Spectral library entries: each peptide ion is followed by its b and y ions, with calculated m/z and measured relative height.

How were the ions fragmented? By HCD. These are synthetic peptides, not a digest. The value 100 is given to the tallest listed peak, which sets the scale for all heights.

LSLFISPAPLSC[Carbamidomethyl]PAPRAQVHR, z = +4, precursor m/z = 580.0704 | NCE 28
175.12=3 y(1)
201.12=10 b(2)
314.21=2 b(3)
344.53=1 y(9)+++
397.88=1 y(10)+++
432.25=1 y(7)++
461.28=12 b(4)
496.93=80 y(13)+++
516.30=45 y(9)++
520.61=2 y(14)+++
552.96=15 y(15)+++
581.97=10 y(16)+++
596.31=15 y(10)++
639.83=46 y(11)++
661.39=8 b(6)
696.37=18 y(12)++
744.90=100 y(13)++
758.44=2 b(7)
780.41=8 y(14)++
828.94=17 y(15)++
872.46=9 y(16)++
929.00=3 y(17)++

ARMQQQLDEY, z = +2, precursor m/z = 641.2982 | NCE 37
182.08=69 y(1)
228.15=23 b(2)
308.16=25 b(5)++
359.19=16 b(3)
372.18=9 b(6)++
487.24=42 b(4)
615.30=55 b(5)
743.36=73 b(6)
856.45=10 b(7)
971.47=100 b(8)
1100.52=19 b(9)

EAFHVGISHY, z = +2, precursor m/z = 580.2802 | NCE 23
182.08=22 y(1)
201.09=17 b(2)
319.14=24 y(2)
348.16=6 b(3)
406.17=22 y(3)
406.71=48 y(7)++
480.24=50 y(8)++
485.21=36 b(4)
489.74=100 b(9)++
515.76=24 y(9)++
519.26=7 y(4)
576.28=94 y(5)
584.28=40 b(5)
641.30=7 b(6)
675.35=51 y(6)
754.39=18 b(7)
812.40=42 y(7)
841.42=29 b(8)
959.47=18 y(8)
978.48=14 b(9)

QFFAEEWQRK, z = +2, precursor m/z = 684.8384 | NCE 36
147.11=4 y(1)
276.13=25 b(2)
303.21=13 y(2)
423.20=18 b(3)
431.27=20 y(3)
438.22=5 y(6)++
473.74=12 y(7)++
547.27=8 y(8)++
611.79=20 b(9)++
617.35=51 y(4)
620.81=3 y(9)++
746.39=61 y(5)
875.44=66 y(6)
946.47=95 y(7)
1093.54=100 y(8)
1222.56=1 b(9)
1240.61=13 y(9)

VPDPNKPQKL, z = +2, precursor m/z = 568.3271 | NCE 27
132.10=1 y(1)
197.13=7 b(2)
260.20=6 y(2)
312.16=17 b(3)
412.75=18 y(7)++
470.27=12 y(8)++
485.31=8 y(4)
502.78=34 b(9)++
518.79=100 y(9)++
613.40=2 y(5)
651.35=7 b(6)
727.45=2 y(6)
824.50=37 y(7)
876.46=7 b(8)
939.53=18 y(8)
1036.58=6 y(9)

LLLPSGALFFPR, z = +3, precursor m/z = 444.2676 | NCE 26
175.12=17 y(1)
227.18=33 b(2)
272.17=35 y(2)
419.24=49 y(3)
566.31=100 y(4)
652.40=23 b(7)
679.39=9 y(5)
765.49=8 b(8)

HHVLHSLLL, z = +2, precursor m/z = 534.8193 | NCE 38
132.10=6 y(1)
244.14=4 b(4)++
245.19=11 y(2)
275.13=24 b(2)
312.67=67 b(5)++
356.19=100 b(6)++
374.19=15 b(3)
412.73=10 b(7)++
469.27=2 b(8)++
487.28=30 b(4)
582.36=3 y(5)
624.34=9 b(5)
695.45=2 y(6)
711.37=8 b(6)

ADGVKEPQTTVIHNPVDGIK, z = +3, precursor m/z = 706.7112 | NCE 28
147.11=33 y(1)
187.07=14 b(2)
244.09=25 b(3)
260.20=5 y(2)
317.22=65 y(3)
343.16=23 b(4)
413.21=3 b(8)++
432.25=11 y(4)
440.24=51 y(8)++
463.73=5 b(9)++
471.26=4 b(5)
496.78=26 y(9)++
514.26=5 b(10)++
546.31=6 y(10)++
563.79=3 b(11)++
596.84=12 y(11)++
600.30=49 b(6)
628.37=74 y(6)
647.36=5 y(12)++
688.86=35 b(13)++
697.35=11 b(7)
742.41=76 y(7)
745.88=49 b(14)++
759.92=100 y(14)++
824.44=39 y(15)++
825.41=16 b(8)
879.47=97 y(8)
888.49=64 y(16)++
901.46=57 b(17)++
926.46=4 b(9)
929.97=19 b(18)++
966.53=9 y(18)++
986.51=18 b(19)++
992.55=46 y(9)
1027.51=16 b(10)
1091.62=13 y(10)
1126.57=23 b(11)
1192.67=5 y(11)
1239.66=18 b(12)

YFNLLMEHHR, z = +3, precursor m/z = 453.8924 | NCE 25
175.12=9 y(1)
225.12=3 y(3)++
289.64=1 y(4)++
311.14=13 b(2)
312.18=10 y(2)
355.16=8 y(5)++
411.71=25 y(6)++
425.18=4 b(3)
449.24=11 y(3)
468.25=22 y(7)++
525.27=100 y(8)++
538.27=1 b(4)
578.28=14 y(4)
598.80=68 y(9)++
651.35=1 b(5)
709.32=29 y(5)
822.40=20 y(6)
935.49=3 y(7)
1049.53=1 y(8)

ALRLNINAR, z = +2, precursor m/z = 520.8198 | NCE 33
175.12=100 y(1)
185.13=21 b(2)
246.16=7 y(2)
341.22=25 b(6)++
341.23=25 b(3)
360.20=15 y(3)
398.25=9 b(7)++
428.76=11 y(7)++
473.28=8 y(4)
568.36=22 b(5)
587.33=34 y(5)
681.44=21 b(6)
700.41=65 y(6)
795.48=27 b(7)
866.52=24 b(8)